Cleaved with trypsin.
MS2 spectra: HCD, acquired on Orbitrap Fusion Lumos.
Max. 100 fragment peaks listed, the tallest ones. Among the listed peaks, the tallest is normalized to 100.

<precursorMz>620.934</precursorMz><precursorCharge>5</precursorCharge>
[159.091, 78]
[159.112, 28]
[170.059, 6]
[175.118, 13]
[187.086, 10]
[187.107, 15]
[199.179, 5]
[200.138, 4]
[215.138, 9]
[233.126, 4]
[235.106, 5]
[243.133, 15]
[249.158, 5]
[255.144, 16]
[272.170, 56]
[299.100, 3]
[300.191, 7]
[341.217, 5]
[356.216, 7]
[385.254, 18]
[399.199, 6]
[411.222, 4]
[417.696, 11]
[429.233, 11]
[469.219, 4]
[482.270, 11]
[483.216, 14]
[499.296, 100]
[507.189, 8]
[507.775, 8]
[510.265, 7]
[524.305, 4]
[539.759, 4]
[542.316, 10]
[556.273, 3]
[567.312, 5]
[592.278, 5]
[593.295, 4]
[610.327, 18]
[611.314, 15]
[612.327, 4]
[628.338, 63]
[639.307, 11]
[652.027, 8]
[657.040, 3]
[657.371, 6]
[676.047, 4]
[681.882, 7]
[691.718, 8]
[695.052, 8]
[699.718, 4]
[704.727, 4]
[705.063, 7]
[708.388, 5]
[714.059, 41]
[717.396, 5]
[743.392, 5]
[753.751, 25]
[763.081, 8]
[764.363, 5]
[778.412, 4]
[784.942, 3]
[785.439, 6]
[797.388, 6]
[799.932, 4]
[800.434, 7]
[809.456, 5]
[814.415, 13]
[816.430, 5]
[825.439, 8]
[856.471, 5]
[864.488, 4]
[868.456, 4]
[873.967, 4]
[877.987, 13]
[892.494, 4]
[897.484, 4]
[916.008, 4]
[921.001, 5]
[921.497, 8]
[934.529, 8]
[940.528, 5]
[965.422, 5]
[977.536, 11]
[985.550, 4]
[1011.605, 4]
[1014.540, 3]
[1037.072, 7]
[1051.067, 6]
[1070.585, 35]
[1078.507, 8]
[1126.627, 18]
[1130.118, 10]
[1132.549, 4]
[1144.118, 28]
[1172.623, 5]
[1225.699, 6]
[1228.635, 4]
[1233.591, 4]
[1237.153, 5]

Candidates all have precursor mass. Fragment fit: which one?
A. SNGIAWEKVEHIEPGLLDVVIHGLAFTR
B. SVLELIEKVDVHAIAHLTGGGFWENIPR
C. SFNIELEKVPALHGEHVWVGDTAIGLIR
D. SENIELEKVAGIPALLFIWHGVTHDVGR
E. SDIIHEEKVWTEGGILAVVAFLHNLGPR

Select B (SVLELIEKVDVHAIAHLTGGGFWENIPR). In terms of matched b and y ions, the counts are 1 for A, 28 for B, 5 for C, 2 for D and 3 for E.

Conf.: 99%
Peaks accounted for: 159.09 = Imm-W, 159.11 = a2, 175.12 = y1, 187.11 = b2, 215.14 = int(LT), 243.13 = int(LE), 255.14 = y2-NH3, 272.17 = y2, 300.19 = b3, 356.22 = int(LEL), 385.25 = y3, 399.20 = y6-NH3²⁺, 411.22 = b4-H2O, 429.23 = b4, 482.27 = y4-NH3, 499.30 = y4, 524.31 = b5-H2O, 542.32 = b5, 610.33 = y5-H2O, 611.31 = y5-NH3, 628.34 = y5, 657.04 = b18³⁺, 657.37 = b18³⁺+i, 676.05 = b19³⁺, 681.88 = b12²⁺, 695.05 = b20³⁺, 708.39 = b13-H2O²⁺, 714.06 = b21³⁺, 717.40 = b13²⁺, 763.08 = b22³⁺, 797.39 = y6-NH3, 809.46 = b15²⁺, 814.42 = y6, 877.99 = b16²⁺, 934.53 = b17²⁺, 1011.61 = b9, 1070.59 = b21²⁺, 1126.63 = b10, 1132.55 = y10, 1144.12 = b22²⁺, 1225.70 = b11, 1228.64 = b23-NH3²⁺, 1233.59 = y11, 1237.15 = b23²⁺